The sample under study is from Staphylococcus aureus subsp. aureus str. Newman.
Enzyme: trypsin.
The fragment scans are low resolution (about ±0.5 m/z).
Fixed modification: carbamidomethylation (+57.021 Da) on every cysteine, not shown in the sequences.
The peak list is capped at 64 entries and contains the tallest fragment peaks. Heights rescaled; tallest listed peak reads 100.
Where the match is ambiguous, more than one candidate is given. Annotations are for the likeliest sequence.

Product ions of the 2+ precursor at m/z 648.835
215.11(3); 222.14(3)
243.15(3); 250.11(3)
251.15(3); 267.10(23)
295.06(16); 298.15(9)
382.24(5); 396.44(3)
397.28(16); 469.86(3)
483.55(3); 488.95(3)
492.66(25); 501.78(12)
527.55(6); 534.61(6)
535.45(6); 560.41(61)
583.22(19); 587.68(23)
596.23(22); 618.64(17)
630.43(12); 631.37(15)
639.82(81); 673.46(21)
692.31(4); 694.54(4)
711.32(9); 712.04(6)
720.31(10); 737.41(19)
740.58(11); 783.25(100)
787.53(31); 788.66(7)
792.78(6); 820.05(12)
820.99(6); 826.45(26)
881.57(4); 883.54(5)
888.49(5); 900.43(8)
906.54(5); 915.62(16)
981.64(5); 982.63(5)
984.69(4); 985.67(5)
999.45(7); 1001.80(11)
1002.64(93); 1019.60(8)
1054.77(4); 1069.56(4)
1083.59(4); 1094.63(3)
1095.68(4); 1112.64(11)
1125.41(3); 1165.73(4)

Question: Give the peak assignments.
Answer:
y8 1002.64
precursor-H2O++ 639.82
y4 560.41
y6 787.53
a2 267.10
y5 673.46
b6 737.41
y3 397.28
y7 915.62
b2 295.06
y8++ 501.78
b9 1112.64
b6-NH3 720.31
y2 298.15
b7 900.43
b8 999.45
y6 M+1 788.66
b8-NH3 982.63
y8-NH3 985.67
b7-NH3 883.54
b8-H2O 981.64
b3 382.24
y8-H2O 984.69
y9 1165.73
b9-NH3 1095.68
b9-H2O 1094.63

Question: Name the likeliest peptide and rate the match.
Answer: MYSQNIYVIR[+10.0083]
Match confidence: 99%
Other contenders: none close

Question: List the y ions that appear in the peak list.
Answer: y2, y3, y4, y5, y6, y7, y8 and y9.